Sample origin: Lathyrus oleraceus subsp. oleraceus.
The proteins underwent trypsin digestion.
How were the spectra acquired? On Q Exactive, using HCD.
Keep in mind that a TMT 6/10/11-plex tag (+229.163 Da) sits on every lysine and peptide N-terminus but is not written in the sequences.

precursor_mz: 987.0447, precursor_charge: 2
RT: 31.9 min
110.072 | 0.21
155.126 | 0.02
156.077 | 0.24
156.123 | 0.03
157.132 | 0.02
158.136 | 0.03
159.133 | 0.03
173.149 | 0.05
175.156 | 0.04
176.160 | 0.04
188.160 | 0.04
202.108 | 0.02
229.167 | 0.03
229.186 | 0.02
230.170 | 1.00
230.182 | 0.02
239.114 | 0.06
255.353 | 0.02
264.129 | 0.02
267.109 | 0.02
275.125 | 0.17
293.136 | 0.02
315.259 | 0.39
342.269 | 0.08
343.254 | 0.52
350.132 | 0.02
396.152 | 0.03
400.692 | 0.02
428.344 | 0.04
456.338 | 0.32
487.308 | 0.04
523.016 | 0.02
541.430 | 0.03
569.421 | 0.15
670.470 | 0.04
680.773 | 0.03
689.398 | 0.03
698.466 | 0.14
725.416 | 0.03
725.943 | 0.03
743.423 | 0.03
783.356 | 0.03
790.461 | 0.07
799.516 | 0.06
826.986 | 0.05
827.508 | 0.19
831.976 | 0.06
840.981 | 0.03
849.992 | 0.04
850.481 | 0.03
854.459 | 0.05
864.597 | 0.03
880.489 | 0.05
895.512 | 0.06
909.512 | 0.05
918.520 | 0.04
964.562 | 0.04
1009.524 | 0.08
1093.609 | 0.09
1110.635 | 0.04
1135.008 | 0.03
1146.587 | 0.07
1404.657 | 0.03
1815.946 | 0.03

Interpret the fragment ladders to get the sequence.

The precursor sits at m/z 987.0447 with charge 2+, so the neutral mass is 1972.075 Da.

y ladder from the C-terminus, baseline water + proton = 19.018:
y1 156.077: +137.059 = H
y2 293.136: +137.059 = H
y 880.489: +587.353 = an unassigned stretch
y 1009.524: +129.035 = E
y 1146.587: +137.063 = H
y 1404.657: +258.070 = a mass that would fit E + E
Difference between MH+ and the last y ion: 568.43 = an unassigned stretch

b series read N-terminus first; origin at a proton (1.007):
b1 343.254: +342.247 = L/I with the terminal +229.16
b2 456.338: +113.084 = L/I
b3 569.421: +113.083 = L/I
b4 698.466: +129.045 = E
b5 827.508: +129.042 = E
b6 964.562: +137.054 = H
b7 1093.609: +129.047 = E

These steps get as far as LLLEEHE(587.353 Da)HH, leaving the gaps open. Any L could be I.

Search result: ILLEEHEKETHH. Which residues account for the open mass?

- K(tmt)ET: calculated 587.348, observed 587.353
Its calculated mass is 1972.078 Da, and the precursor gives 1972.075.

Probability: 99%
Fragment ions: 110.072 is immonium H, 156.077 is y1, 230.170 is whole tag, 239.114 is int(TH), 267.109 is int(EH), 275.125 is y2-18, 293.136 is y2, 315.259 is a1, 343.254 is b1, 396.152 is int(EEH), 428.344 is a2, 456.338 is b2, 487.308 is int(EK), 541.430 is a3, 569.421 is b3, 670.470 is a4, 698.466 is b4, 725.416 is int(KETH), 725.943 is b8(2+), 790.461 is b9(2+), 799.516 is a5, 827.508 is b5, 831.976 is b10-18(2+), 840.981 is b10(2+), 880.489 is y5, 909.512 is b11(2+), 964.562 is b6, 1009.524 is y6, 1093.609 is b7, 1146.587 is y7, 1404.657 is y9